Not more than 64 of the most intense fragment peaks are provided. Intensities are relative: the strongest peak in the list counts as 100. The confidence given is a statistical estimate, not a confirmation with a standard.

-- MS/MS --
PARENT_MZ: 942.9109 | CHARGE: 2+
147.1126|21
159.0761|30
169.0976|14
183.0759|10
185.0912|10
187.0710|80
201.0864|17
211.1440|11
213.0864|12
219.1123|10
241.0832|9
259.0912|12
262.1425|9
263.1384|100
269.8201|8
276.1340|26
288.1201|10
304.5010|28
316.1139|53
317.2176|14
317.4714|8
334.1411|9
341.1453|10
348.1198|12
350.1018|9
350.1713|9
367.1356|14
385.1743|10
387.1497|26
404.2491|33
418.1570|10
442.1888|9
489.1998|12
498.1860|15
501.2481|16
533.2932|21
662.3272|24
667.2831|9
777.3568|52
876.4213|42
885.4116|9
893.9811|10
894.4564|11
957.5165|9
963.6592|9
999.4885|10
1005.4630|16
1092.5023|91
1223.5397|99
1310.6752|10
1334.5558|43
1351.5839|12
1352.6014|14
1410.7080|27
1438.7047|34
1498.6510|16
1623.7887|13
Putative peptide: GEEAFQMSEVDEESGLK, 99%
Theoretical neutral mass: 1883.8095 Da
Bond coverage: 14 of 16
Measured neutral mass: 1883.807 Da
Order taken from the database: G1-E2, G15-L16
What each peak is:
147.11 y1
159.08 a2
183.08 int(EA-H2O)
187.07 b2
201.09 int(EA)
219.11 int(AF)
241.08 int(EE-H2O)
259.09 int(EE)
276.13 int(FQ)
288.12 a3
316.11 b3
317.22 y3
348.12 int(MSE)
387.15 b4
404.25 y4
533.29 y5
662.33 y6
777.36 y7
876.42 y8
1005.46 y9
1092.50 y10
1223.54 y11
1334.56 y12-NH3
1351.58 y12
1498.65 y13

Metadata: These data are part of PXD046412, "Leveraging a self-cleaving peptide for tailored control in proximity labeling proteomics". The sample was sourced from Homo sapiens. Recorded for this sample: material: cells; extract: streptavidin pull-down of biotinylated proteins. Peptides were produced with trypsin as the protease. Tandem mass spectra were obtained on Q Exactive HF. Where isotope peaks gave a fragment's charge, it was converted to its singly charged m/z.